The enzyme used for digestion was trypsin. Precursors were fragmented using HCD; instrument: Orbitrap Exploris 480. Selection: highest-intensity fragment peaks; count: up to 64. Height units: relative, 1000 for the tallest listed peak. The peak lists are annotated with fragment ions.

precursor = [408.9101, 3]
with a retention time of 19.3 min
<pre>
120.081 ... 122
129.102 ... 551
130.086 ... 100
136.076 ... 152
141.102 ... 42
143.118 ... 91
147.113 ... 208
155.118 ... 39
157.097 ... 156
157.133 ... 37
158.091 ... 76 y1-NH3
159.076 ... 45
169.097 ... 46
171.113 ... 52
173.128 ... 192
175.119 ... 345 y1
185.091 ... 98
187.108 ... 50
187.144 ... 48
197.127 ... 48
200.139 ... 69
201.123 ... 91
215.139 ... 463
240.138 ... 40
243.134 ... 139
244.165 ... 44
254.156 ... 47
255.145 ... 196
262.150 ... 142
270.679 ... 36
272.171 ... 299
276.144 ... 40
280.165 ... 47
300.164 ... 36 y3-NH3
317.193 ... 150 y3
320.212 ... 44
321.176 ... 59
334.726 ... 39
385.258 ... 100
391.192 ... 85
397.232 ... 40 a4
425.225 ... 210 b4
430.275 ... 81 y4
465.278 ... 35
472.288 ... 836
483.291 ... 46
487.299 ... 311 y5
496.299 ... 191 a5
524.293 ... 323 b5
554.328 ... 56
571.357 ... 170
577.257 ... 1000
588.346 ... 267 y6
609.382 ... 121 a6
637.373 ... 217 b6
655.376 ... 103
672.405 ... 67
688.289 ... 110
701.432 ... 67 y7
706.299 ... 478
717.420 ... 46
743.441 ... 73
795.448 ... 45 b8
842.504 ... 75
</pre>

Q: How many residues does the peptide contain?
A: Length: 12 residues.

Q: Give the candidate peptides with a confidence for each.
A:
#1 RPNGVITGLAAR	0.99

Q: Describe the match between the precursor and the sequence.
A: Calculation gives m/z 408.9106, hence an error of -1.1 ppm.

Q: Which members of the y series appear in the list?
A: y1, y3, y4, y5, y6 and y7.

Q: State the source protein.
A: UAP56-interacting factor (FYTTD1, Q96QD9), residues 97 to 108.

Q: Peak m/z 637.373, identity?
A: At m/z 637.373 the ion is b6, which denotes the first 6 residues (RPNGVI), charge 1+.